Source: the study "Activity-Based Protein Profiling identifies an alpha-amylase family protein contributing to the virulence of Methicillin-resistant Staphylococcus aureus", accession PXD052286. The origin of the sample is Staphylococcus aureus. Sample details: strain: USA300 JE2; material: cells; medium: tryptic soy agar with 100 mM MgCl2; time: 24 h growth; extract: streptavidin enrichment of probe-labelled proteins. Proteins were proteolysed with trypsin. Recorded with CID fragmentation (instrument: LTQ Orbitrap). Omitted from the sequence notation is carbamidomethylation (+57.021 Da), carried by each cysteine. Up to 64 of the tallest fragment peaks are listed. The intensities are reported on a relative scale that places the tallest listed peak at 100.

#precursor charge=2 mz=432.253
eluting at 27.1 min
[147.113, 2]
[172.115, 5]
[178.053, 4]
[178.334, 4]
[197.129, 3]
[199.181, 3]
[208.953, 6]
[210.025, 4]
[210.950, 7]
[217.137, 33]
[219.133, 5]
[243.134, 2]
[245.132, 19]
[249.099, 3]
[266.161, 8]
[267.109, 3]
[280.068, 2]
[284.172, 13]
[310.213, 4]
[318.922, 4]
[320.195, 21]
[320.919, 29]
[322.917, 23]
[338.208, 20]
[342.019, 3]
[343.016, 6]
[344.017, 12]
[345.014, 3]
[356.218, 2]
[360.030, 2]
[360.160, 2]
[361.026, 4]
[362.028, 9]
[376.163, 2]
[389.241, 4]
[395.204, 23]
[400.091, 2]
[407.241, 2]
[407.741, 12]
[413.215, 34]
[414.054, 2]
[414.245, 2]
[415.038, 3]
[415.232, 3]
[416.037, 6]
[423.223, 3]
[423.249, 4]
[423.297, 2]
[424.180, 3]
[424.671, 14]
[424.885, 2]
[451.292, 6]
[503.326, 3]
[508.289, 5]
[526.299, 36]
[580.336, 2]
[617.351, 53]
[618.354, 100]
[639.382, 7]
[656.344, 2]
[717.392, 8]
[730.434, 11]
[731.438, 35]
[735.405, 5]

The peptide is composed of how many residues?
Peptide length = 7 residues.

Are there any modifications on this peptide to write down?
Yes, specifically cyclisation to pyroglutamate on the N-terminus.

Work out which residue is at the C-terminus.
K, that is, lysine.

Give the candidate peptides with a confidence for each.
[-17.0265]-QILLEHK [0.99]

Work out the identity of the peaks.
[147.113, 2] y1
[172.115, 5] unassigned
[178.053, 4] unassigned
[178.334, 4] unassigned
[197.129, 3] a2
[199.181, 3] unassigned
[208.953, 6] unassigned
[210.025, 4] unassigned
[210.950, 7] unassigned
[217.137, 33] unassigned
[219.133, 5] unassigned
[243.134, 2] unassigned
[245.132, 19] unassigned
[249.099, 3] unassigned
[266.161, 8] y2-H2O
[267.109, 3] unassigned
[280.068, 2] unassigned
[284.172, 13] y2
[310.213, 4] a3
[318.922, 4] unassigned
[320.195, 21] y5++
[320.919, 29] unassigned
[322.917, 23] unassigned
[338.208, 20] b3
[342.019, 3] unassigned
[343.016, 6] unassigned
[344.017, 12] unassigned
[345.014, 3] unassigned
[356.218, 2] LLE internal
[360.030, 2] unassigned
[360.160, 2] unassigned
[361.026, 4] unassigned
[362.028, 9] unassigned
[376.163, 2] unassigned
[389.241, 4] unassigned
[395.204, 23] y3-H2O
[400.091, 2] unassigned
[407.241, 2] unassigned
[407.741, 12] unassigned
[413.215, 34] y3
[414.054, 2] unassigned
[414.245, 2] unassigned
[415.038, 3] unassigned
[415.232, 3] unassigned
[416.037, 6] unassigned
[423.223, 3] unassigned
[423.249, 4] precursor-H2O++
[423.297, 2] a4
[424.180, 3] unassigned
[424.671, 14] unassigned
[424.885, 2] unassigned
[451.292, 6] b4
[503.326, 3] unassigned
[508.289, 5] y4-H2O
[526.299, 36] y4
[580.336, 2] b5
[617.351, 53] unassigned
[618.354, 100] unassigned
[639.382, 7] y5
[656.344, 2] unassigned
[717.392, 8] b6
[730.434, 11] unassigned
[731.438, 35] unassigned
[735.405, 5] unassigned